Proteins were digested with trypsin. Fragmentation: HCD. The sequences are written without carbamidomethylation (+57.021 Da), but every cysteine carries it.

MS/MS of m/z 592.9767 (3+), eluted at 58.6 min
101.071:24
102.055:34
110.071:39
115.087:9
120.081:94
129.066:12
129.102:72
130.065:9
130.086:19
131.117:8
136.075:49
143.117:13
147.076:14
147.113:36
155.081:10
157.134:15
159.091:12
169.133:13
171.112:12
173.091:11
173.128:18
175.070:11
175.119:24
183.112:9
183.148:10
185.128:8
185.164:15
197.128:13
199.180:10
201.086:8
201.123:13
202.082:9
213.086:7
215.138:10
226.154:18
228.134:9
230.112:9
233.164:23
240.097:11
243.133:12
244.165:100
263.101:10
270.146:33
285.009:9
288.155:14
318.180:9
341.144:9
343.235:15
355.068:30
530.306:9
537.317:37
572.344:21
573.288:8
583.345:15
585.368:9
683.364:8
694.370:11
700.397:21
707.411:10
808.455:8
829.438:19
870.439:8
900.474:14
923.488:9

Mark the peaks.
{"147.113": "y_1 +K", "244.165": "y_2 +P", "343.235": "y_3 +V", "572.344": "y_5 +TQ", "700.397": "y_6 +Q", "829.438": "y_7 +E", "900.474": "y_8 +A", "175.070": "b_2 +SS", "288.155": "b_3 +L", "129.102": "y_1-H2O", "130.086": "y_1-NH3", "226.154": "y_2-H2O", "683.364": "y_6-NH3", "270.146": "b_3-H2O", "147.076": "a_2", "202.082": "internal GSG", "228.134": "internal GLG", "318.180": "internal LFG", "101.071": "imm. Q", "102.055": "imm. E", "120.081": "imm. F"}

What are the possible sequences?
SSLFGLGSGAAEQTQVPK
Reliability: 99%